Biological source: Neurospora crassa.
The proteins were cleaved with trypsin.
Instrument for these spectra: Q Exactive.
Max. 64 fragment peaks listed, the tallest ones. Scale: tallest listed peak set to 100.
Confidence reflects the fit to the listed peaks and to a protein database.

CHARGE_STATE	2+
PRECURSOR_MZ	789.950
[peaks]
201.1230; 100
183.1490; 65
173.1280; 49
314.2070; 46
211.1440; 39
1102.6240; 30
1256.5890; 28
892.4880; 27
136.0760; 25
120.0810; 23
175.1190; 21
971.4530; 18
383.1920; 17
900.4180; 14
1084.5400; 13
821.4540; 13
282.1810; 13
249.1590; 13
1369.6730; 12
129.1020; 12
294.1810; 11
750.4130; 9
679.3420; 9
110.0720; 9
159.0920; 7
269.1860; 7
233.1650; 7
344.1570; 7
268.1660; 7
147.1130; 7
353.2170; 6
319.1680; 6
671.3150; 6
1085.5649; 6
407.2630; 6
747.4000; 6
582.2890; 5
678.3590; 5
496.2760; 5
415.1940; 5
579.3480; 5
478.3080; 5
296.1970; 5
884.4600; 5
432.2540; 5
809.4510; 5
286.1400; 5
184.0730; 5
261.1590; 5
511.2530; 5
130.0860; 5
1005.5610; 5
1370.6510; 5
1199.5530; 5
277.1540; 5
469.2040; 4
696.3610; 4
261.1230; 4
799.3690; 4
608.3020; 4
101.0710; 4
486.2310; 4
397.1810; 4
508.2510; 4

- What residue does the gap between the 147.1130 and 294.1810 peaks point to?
  The step is 147.0680; phenylalanine (F) has residue mass 147.0684 and matches it.

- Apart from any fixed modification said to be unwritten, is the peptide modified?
  No reportable modification.

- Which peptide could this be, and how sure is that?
  SILYPIAAGNTAIFK - 99%

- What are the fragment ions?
  imm F	120.0810
y1-18	129.1020
y1-17	130.0860
imm Y	136.0760
y1	147.1130
a2	173.1280
int PI-28	183.1490
b2	201.1230
int PI	211.1440
int IF-28	233.1650
int YP	261.1230
int IF	261.1590
y2-17	277.1540
int PIA	282.1810
y2	294.1810
b3-18	296.1970
b3	314.2070
int AGNT	344.1570
int PIAA	353.2170
y3	407.2630
y5	579.3480
y7	750.4130
y8	821.4540
y9	892.4880
y11	1102.6240

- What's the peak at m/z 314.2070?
  That's b3 at m/z 314.2070, in other words the first 3 residues (SIL), charge 1+.

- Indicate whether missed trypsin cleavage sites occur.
  The peptide contains none.

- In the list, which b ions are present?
  b2 and b3.